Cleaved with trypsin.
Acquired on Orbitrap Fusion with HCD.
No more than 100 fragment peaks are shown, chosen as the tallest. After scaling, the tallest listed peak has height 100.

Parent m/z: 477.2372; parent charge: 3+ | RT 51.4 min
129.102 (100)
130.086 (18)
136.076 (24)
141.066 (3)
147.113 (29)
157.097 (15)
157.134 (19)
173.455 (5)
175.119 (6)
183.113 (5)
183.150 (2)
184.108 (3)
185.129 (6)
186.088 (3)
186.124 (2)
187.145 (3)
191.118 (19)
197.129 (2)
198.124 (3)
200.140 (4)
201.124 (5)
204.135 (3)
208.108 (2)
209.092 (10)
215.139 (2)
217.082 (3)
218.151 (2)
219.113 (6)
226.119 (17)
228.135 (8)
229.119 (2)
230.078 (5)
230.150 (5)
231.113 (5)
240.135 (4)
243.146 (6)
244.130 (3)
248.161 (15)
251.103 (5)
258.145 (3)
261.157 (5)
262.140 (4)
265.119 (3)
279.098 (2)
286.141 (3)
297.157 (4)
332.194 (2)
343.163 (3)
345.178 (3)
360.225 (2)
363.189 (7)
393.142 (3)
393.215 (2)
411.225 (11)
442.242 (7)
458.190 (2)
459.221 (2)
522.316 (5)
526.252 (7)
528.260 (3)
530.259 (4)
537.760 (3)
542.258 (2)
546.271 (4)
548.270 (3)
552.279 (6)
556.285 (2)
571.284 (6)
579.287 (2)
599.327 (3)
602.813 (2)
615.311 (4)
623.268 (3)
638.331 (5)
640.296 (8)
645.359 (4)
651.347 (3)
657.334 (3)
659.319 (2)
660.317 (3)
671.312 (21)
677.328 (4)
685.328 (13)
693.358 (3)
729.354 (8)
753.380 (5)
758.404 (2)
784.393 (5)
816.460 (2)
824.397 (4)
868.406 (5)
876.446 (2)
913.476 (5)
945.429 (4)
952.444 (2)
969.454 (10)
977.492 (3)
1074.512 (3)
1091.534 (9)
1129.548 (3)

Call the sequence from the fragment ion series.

Precursor (3+) at m/z 477.2372: neutral mass 1428.690 Da.

With water plus a proton (19.018) as the starting point, the y ladder from the C-terminus reads:
y1 147.113: +128.095 = K
y2 248.161: +101.048 = T
y3 411.225: +163.064 = Y
y4 526.252: +115.027 = D
y5 640.296: +114.044 = N
y6 753.380: +113.084 = L/I
y7 868.406: +115.026 = D
y8 969.454: +101.048 = T
Step from the final y ion to the whole peptide (MH+): 460.24 = a gap, left open

b ions in order from the N-terminus, measured from a proton (1.007):
b2 219.113: +218.106 = possibly A + F
b(n) 677.328: +458.215 = a gap, left open

Joining the ladders at b 219.113 and y 969.454: 242.14 = possibly E + L/I, or K + N

These steps get as far as [218.106][242.14]TDLNDYTK, leaving the gaps open. I and L are not distinguished.

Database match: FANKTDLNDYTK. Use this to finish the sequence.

FA weighs 218.106, for the gap of 218.106.
NK weighs 242.138, for the gap of 242.14.
Whole peptide: calculated 1428.689 Da, measured 1428.690.

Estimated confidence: almost certain
Annotation: 129.102 -> y1-H2O | 130.086 -> y1-NH3 | 136.076 -> imm(Y) | 147.113 -> y1 | 191.118 -> a2 | 219.113 -> b2 | 230.150 -> y2-H2O | 248.161 -> y2 | 343.163 -> int(DLN) | 345.178 -> int(KTD) | 393.142 -> int(NDY) | 393.215 -> y3-H2O | 411.225 -> y3 | 458.190 -> int(DLND) | 459.221 -> int(NKTD) | 526.252 -> y4 | 623.268 -> y5-NH3 | 640.296 -> y5 | 659.319 -> b6-H2O | 677.328 -> b6 | 753.380 -> y6 | 868.406 -> y7 | 969.454 -> y8
Likely co-fragmented peptide: GVAINTLREDTDK/3 at m/z 477.92, with 157.097 -> b2 | 228.135 -> b3 | 262.140 -> y2 | 363.189 -> y3 | 876.446 -> y7 | 977.492 -> y8 | 1091.534 -> y9